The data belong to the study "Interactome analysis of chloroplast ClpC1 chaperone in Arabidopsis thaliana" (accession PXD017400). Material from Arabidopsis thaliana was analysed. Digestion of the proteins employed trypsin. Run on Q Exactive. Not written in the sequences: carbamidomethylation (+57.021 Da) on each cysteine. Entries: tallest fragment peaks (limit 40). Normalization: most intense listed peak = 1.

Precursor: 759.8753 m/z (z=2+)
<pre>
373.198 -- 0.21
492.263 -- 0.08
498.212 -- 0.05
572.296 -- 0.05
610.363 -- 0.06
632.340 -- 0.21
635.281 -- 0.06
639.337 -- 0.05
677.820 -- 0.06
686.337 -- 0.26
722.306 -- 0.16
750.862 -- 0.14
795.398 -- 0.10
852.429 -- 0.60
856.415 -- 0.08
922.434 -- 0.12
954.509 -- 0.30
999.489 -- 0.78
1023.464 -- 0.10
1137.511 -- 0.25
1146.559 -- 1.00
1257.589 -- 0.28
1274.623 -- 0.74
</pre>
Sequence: FPQFFGYSLQER (99%)
Mods: none; Chemical formula: C73H99N17O19; Calculated mass: 1517.7303 Da; Precursor mass error: +3.8 ppm; Intensity explained: 72%; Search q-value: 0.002; Residues the ladder does not order: S8-R12
Fragment assignments: 632.340: y_5; 677.820: y_11-NH3^2; 686.337: y_11^2; 750.862: p-H2O^2; 795.398: y_6; 852.429: y_7; 999.489: y_8; 1146.559: y_9; 1257.589: y_10-NH3; 1274.623: y_10